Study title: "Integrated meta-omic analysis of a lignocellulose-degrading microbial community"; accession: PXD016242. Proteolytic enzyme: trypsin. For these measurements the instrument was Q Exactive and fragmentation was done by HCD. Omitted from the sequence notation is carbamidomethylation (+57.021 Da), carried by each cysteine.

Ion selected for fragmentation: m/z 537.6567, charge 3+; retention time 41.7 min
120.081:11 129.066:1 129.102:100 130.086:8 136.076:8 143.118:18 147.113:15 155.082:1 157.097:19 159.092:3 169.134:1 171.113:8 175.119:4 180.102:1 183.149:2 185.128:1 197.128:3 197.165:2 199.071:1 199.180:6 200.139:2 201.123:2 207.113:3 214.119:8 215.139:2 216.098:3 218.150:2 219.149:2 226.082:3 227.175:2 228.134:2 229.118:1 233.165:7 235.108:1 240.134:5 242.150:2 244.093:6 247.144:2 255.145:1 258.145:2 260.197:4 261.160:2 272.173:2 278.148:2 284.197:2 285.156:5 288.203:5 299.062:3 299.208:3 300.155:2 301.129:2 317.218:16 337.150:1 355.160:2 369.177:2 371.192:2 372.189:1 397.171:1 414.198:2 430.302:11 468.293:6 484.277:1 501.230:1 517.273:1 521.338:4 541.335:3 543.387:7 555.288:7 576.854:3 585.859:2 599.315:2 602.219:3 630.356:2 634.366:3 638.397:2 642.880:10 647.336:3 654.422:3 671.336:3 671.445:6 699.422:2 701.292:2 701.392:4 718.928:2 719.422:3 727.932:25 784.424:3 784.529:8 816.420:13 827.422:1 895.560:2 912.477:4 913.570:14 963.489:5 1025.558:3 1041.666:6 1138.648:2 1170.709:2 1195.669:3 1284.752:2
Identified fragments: a2 = 129.102, y13^2 = 727.932, b2 = 157.097, int GL-CO = 143.118, y3 = 317.218, y1 = 147.113, y8 = 913.570, y4 = 430.302, y11^2 = 642.880, b3 = 214.119, y7 = 784.529, y1-NH3 = 130.086, int GL = 171.113, y5 = 543.387, y9 = 1041.666, y6 = 671.445, int NE = 244.093, int IL-CO = 199.180, int EK-H2O = 240.134, int GLN = 285.156, y9^2 = 521.338, y2 = 260.197, y13-NH3^2 = 719.422, y6-NH3 = 654.422, y11-NH3^2 = 634.366, y3-H2O = 299.208, int NE-CO = 216.098, y10-H2O^2 = 576.854, int NE-H2O = 226.082, int GLNE = 414.198, y10 = 1170.709, int LQ = 242.150, int EK = 258.145, int LN = 228.134, y12^2 = 699.422, y8-H2O = 895.560, int ELQ = 371.192, int ILG = 284.197, int IL = 227.175, y10^2 = 585.859, int LN-CO = 200.139, y11 = 1284.752, y13-H2O^2 = 718.928, b8 = 827.422, int NEKE = 501.230, int ELQI = 484.277, int NEK = 372.189
First choice: GVGLNEKELQILGIK [firm]
Elemental formula: C72H127N19O22
Theoretical neutral mass: 1609.9403 Da
Bonds covered: 13 of 14
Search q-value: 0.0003
Taxon: Acetivibrio thermocellus
Precursor neutral mass: 1609.948 Da
Residues whose order the peaks leave open: G1-V2